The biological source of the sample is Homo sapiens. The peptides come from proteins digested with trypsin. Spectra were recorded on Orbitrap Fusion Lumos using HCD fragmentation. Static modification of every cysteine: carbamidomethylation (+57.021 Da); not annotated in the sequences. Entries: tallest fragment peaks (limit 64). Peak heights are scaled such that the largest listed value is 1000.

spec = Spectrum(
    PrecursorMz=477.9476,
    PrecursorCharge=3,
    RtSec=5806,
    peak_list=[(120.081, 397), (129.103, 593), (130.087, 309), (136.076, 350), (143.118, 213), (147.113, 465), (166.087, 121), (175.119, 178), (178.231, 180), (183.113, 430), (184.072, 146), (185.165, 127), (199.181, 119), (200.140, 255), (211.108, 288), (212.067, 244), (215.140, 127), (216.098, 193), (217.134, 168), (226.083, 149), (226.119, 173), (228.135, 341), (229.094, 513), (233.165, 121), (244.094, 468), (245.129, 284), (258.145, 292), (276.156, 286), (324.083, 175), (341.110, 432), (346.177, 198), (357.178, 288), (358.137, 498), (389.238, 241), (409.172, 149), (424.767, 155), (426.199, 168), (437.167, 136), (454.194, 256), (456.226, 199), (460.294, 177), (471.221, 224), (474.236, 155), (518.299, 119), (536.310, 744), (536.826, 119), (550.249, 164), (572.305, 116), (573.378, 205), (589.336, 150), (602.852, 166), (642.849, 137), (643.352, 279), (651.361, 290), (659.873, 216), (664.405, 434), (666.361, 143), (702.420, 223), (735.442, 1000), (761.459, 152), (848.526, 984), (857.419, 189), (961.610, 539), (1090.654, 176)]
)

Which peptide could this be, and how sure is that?
LNNELLAKFLEK - confident

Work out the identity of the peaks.
- F immonium, 120.081
- y1-H2O, 129.103
- y1-NH3, 130.087
- y1, 147.113
- a2, 200.140
- b2-NH3, 211.108
- internal NE-CO, 216.098
- internal NE-H2O, 226.083
- b2, 228.135
- internal NN, 229.094
- internal NE, 244.094
- y2-H2O, 258.145
- y2, 276.156
- internal NEL, 357.178
- internal NNE, 358.137
- y3, 389.238
- y7 2+, 424.767
- b4-NH3, 454.194
- internal LAKF, 460.294
- b4, 471.221
- y4-H2O, 518.299
- y4, 536.310
- y9-H2O 2+, 536.826
- y10 2+, 602.852
- y11-NH3 2+, 651.361
- y11 2+, 659.873
- y5, 664.405
- y6, 735.442
- y7, 848.526
- y8, 961.610
- y9, 1090.654

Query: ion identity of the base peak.
The identity of the m/z 735.442 peak is y6: the last 6 residues (AKFLEK), charge 1+.

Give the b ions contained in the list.
b2 and b4.

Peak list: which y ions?
y1, y2, y3, y4, y5, y6, y7, y8, y9, y10 and y11.

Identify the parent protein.
Alpha-1-antiproteinase (SERPINA1, P34955, Bos taurus), residues 289 to 300.